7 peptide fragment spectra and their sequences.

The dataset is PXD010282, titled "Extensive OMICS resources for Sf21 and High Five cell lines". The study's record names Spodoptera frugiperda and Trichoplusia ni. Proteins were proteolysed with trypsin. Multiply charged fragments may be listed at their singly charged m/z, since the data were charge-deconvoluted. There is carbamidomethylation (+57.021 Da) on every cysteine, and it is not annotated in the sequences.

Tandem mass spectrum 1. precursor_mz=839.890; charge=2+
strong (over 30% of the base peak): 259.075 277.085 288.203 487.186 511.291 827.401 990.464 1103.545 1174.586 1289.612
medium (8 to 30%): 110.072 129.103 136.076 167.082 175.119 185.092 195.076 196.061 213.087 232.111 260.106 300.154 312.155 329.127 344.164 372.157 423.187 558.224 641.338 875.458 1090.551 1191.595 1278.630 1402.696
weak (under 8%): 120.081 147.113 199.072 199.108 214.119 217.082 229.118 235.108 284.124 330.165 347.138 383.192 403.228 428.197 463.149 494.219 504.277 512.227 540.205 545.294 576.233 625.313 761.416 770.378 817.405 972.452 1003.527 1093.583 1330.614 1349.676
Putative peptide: EM[Oxidation]IDALYGEHTDLR
Certainty: near certain
Observed mass: 1677.765 Da; Order not fixed by the main ion series: E1-M2
Assignments:
  288.20 y2
  990.46 y8
  827.40 y7
  259.08 b2-18
  277.09 b2
  1103.55 y9
  1289.61 y11
  487.19 b4-18
  1174.59 y10
  175.12 y1
  641.34 y5
  300.15 internal-IDA
  213.09 b2-64
  1402.70 y12
  312.16 internal-TDL-18
  110.07 immonium H
  558.22 b5-18
  136.08 immonium Y
  372.16 b3-18
  770.38 y6
  972.45 y8-18
  229.12 internal-ID
  217.08 internal-TD
  199.07 internal-TD-18
  504.28 y4
  403.23 y3
  576.23 b5
  330.17 internal-TDL

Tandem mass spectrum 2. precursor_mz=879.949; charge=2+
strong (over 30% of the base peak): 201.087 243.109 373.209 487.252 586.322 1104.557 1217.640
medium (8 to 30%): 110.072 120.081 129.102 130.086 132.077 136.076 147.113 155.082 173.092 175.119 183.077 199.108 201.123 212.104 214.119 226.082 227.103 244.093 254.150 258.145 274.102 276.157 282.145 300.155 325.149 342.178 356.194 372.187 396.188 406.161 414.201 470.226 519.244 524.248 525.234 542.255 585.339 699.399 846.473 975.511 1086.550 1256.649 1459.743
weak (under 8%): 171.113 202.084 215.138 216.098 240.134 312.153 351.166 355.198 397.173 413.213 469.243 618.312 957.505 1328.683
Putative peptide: EAVNQIEEFIVNPEK
Certainty: near certain
Observed mass: 1757.883 Da; Order not fixed by the main ion series: E1-A2
Assignments:
  373.21 y3
  201.09 b2
  487.25 y4
  1104.56 y9
  243.11 internal-NQ
  586.32 y5
  1217.64 y10
  120.08 immonium F
  147.11 y1
  214.12 internal-VN
  975.51 y8
  470.23 y4-17
  173.09 a2
  227.10 internal-PE
  846.47 y7
  699.40 y6
  129.10 y1-18
  282.15 b3-18
  183.08 b2-18
  524.25 b5-18
  406.16 internal-EEF
  519.24 internal-IEEF
  300.16 b3
  258.15 y2-18
  356.19 internal-NQI
  130.09 y1-17
  542.26 b5
  525.23 b5-17
  199.11 internal-PE-28
  212.10 internal-NP
  276.16 y2
  342.18 internal-VNQ
  414.20 b4
  1459.74 y12
  1086.55 y9-18
  396.19 b4-18
  469.24 y4-18
  413.21 internal-AVNQ
  1328.68 y11-17
  171.11 internal-AV
  355.20 y3-18
  397.17 b4-17
  957.51 y8-18

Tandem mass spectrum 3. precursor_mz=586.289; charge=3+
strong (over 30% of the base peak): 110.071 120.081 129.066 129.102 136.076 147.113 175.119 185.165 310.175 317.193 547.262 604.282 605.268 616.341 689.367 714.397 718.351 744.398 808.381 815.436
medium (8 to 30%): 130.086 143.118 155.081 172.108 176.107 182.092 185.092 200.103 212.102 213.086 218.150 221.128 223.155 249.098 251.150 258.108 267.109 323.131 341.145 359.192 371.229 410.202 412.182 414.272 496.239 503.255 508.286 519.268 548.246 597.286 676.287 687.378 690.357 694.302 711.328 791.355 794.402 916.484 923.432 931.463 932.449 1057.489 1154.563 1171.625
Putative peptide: QAVEHGIVDPNTGEYK
Certainty: very likely
Observed mass: 1755.845 Da; Order not fixed by the main ion series: Q1-A2, V3-D9, G13-E14
Assignments:
  110.07 immonium H
  604.28 b6-18
  808.38 y7
  129.10 y1-18
  605.27 b6-17
  147.11 y1
  136.08 immonium Y
  547.26 b5-18
  310.18 y2
  718.35 b7-17
  130.09 y1-17
  212.10 internal-PN
  597.29 y5
  932.45 b9-17
  213.09 internal-DP
  249.10 internal-EH-18
  548.25 b5-17
  496.24 y4
  711.33 y6
  931.46 b9-18
  410.20 b4-18
  172.11 a2
  694.30 y6-17
  267.11 internal-EH
  182.09 b2-18
  791.36 y7-17
  185.09 internal-DP-28
  200.10 b2

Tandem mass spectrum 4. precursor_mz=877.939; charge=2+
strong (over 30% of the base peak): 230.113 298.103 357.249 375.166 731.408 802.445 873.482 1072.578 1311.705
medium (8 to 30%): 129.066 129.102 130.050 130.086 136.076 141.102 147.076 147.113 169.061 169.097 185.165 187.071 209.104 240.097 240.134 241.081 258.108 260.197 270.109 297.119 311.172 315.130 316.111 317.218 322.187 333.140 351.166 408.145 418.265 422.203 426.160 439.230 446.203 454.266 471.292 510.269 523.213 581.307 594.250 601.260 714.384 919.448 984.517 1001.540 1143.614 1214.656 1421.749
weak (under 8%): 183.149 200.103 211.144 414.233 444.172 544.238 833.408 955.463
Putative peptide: EGEQPAAAQAAPYNPLK
Certainty: near certain
Observed mass: 1753.863 Da; Order not fixed by the main ion series: E1-G2, P12-Y13
Assignments:
  731.41 y6
  1311.71 y13
  357.25 y3
  298.10 b3-18
  802.45 y7
  375.17 internal-PYN
  230.11 internal-EQ-28
  1072.58 y10
  873.48 y8
  240.13 internal-PAA
  240.10 internal-EQ-18
  315.13 internal-GEQ
  426.16 b4-18
  1143.61 y11
  169.06 b2-18
  169.10 internal-PA
  147.11 y1
  311.17 internal-PAAA
  187.07 b2
  258.11 internal-EQ
  316.11 b3
  471.29 y4
  136.08 immonium Y
  439.23 internal-PAAAQ
  129.10 y1-18
  1001.54 y9
  984.52 y9-17
  297.12 internal-GEQ-18
  510.27 internal-PAAAQA
  141.10 internal-PA-28
  714.38 y6-17
  1214.66 y12
  454.27 y4-17
  260.20 y2
  130.09 y1-17
  594.25 b6-18
  446.20 internal-APYN
  523.21 b5-18
  444.17 b4
  183.15 internal-PL-28
  211.14 internal-PL
  200.10 internal-AQ

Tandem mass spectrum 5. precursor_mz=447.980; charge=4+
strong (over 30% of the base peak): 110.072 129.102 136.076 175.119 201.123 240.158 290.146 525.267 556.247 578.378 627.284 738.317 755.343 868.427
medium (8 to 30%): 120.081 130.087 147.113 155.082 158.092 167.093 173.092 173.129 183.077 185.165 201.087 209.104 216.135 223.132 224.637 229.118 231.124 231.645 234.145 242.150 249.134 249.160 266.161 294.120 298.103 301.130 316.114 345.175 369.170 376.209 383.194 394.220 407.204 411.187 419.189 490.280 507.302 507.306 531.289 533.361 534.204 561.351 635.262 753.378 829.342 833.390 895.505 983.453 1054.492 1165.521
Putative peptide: KHQLVEADIQAHEDR
Certainty: near certain
Observed mass: 1787.891 Da; Order not fixed by the main ion series: K1-H2, V5-E6
Assignments:
  627.28 y5
  175.12 y1
  110.07 immonium H
  556.25 y4
  755.34 y6
  738.32 y6-17
  201.12 internal-VE-28
  868.43 y7
  290.15 y2
  983.45 y8
  490.28 b4-17
  419.19 y3
  298.10 internal-EAD-18
  394.22 b3
  1054.49 y9
  249.13 b2-17
  173.09 internal-EA-28
  316.11 internal-EAD
  1165.52 y10-18
  229.12 internal-VE
  183.08 internal-EA-18
  266.16 b2
  242.15 internal-QL
  369.17 y6-18^2
  201.09 internal-EA
  376.21 b3-18
  507.30 b4
  158.09 y1-17
  209.10 internal-AH

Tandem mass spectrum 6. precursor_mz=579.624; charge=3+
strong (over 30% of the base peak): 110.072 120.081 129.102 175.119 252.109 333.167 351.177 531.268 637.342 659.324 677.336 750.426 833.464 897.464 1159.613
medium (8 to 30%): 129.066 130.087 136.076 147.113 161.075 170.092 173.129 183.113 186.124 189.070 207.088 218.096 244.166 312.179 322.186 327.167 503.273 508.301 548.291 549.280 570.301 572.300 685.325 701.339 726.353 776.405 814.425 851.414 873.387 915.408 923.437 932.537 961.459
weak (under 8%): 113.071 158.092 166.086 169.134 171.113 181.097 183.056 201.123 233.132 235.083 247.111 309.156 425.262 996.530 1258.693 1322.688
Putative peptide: HNVPTQVM[Oxidation]IEM[Oxidation]LHR
Certainty: near certain
Observed mass: 1735.850 Da; Order not fixed by the main ion series: H1-N2, P4-T5
Assignments:
  110.07 immonium H
  351.18 b3
  175.12 y1
  677.34 b6
  252.11 b2
  531.27 b5-18
  333.17 b3-18
  897.46 y7-64
  750.43 y6-64
  637.34 y5-64
  659.32 b6-18
  776.41 b7
  701.34 y5
  814.43 y6
  508.30 y4-64
  312.18 y2
  549.28 b5
  961.46 y7
  923.44 b8
  327.17 internal-PTQ
  572.30 y4
  1322.69 y11-64
  425.26 y3
  309.16 internal-PTQ-18
  158.09 y1-17
  235.08 b2-17
  996.53 y8-64
  247.11 internal-VM[Oxidation]

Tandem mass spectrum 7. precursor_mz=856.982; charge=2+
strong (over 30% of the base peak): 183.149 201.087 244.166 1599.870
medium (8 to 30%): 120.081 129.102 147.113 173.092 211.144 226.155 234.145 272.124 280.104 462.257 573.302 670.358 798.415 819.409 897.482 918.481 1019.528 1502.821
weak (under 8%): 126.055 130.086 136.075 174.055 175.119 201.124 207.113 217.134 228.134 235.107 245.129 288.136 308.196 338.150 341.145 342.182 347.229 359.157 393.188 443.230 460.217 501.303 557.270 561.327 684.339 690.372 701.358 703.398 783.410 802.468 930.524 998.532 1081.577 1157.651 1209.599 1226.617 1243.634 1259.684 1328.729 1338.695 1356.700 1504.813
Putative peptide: LPPFTNLQVTTSGIPK
Certainty: near certain
Observed mass: 1711.949 Da; Order not fixed by the main ion series: F4-T5, S12-I14
Assignments:
  244.17 y2
  1599.87 y15
  183.15 a2
  211.14 b2
  129.10 y1-18
  1502.82 y14
  147.11 y1
  120.08 immonium F
  226.16 y2-18
  670.36 b6
  573.30 internal-PFTNL
  130.09 y1-17
  930.52 y9
  217.13 internal-PF-28
  802.47 y8
  557.27 internal-PPFTN
  703.40 y7
  701.36 internal-PFTNLQ
  460.22 internal-PFTN
  443.23 internal-PPFT
  342.18 internal-PPF
  1338.70 b13-18
  201.12 internal-VT
  245.13 internal-PF
  1157.65 y11
  308.20 b3
  228.13 internal-NL
  501.30 y5